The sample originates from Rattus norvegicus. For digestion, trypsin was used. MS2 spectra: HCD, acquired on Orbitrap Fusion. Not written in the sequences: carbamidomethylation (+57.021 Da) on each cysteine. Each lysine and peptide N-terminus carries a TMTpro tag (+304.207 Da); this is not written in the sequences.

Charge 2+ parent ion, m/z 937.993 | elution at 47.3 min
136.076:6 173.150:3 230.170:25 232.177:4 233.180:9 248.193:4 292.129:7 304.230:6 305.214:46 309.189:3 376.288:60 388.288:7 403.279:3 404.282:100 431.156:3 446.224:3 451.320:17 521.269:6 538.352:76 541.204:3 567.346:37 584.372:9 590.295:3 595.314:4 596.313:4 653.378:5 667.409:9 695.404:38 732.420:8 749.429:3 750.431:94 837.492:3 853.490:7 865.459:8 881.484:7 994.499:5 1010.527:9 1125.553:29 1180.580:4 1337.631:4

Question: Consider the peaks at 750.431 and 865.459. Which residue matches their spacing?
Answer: Peak-to-peak difference 115.028; matches aspartate (D), residue mass 115.027.

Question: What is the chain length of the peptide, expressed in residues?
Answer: It has 10 residues.

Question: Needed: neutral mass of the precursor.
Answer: Mass (neutral) 1873.971 Da, computed as (m/z − 1.00728) × 2.

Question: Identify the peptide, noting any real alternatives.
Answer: VYQWEDPDSK (almost certain)

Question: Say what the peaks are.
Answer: y1 (451.320) | y2 (538.352) | y3 (653.378) | y4 (750.431) | y5 (865.459) | y6 (994.499) | y7 (1180.580) | b1 (404.282) | b2 (567.346) | b3 (695.404) | b4 (881.484) | b5 (1010.527) | b6 (1125.553) | b8 (1337.631) | y4-H2O (732.420) | a1 (376.288) | a3 (667.409) | a4 (853.490) | int(YQ) (292.129) | int(WED) (431.156) | Y immonium (136.076) | whole tag (305.214)

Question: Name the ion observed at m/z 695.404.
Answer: The identity of the m/z 695.404 peak is b3: the first 3 residues (VYQ), charge 1+.